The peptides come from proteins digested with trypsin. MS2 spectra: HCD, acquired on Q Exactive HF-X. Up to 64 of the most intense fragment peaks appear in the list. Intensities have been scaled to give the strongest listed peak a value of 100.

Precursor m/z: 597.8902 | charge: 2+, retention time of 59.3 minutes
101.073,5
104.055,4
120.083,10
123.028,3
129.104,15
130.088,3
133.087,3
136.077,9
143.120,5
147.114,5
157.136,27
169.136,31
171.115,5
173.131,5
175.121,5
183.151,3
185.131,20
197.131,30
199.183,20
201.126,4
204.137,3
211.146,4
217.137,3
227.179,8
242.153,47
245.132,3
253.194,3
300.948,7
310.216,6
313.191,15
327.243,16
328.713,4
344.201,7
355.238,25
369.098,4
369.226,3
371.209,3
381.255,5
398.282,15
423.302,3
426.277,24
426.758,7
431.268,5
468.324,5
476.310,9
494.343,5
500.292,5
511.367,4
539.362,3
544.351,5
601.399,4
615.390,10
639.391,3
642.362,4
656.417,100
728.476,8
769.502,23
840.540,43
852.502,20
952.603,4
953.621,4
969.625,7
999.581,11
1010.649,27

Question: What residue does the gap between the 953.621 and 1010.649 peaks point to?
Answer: Gap of 57.028 observed, consistent with residue mass 57.021 for glycine (G).

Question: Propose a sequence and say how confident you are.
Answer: ALGLAIPLVTAR
ID confidence: 99%
Also possible: none

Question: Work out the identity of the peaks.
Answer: y1 175.121 | y6 656.417 | y6++ 328.713 | y7 769.502 | y8 840.540 | y9 953.621 | y10 1010.649 | b2 185.131 | b3 242.153 | b4 355.238 | b5 426.277 | b6 539.362 | y6-NH3 639.391 | a2 157.136 | a4 327.243 | a5 398.282 | a6 511.367 | int. LG-CO 143.120 | int. LG 171.115 | int. VT-CO 173.131 | int. IP-CO 183.151 | int. VT 201.126 | int. IP 211.146 | int. PLV 310.216 | int. IPLV 423.302

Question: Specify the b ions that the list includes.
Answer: b2, b3, b4, b5 and b6.

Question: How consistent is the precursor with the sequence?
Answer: The m/z calculates to 597.8821, so the error is +13.6 ppm.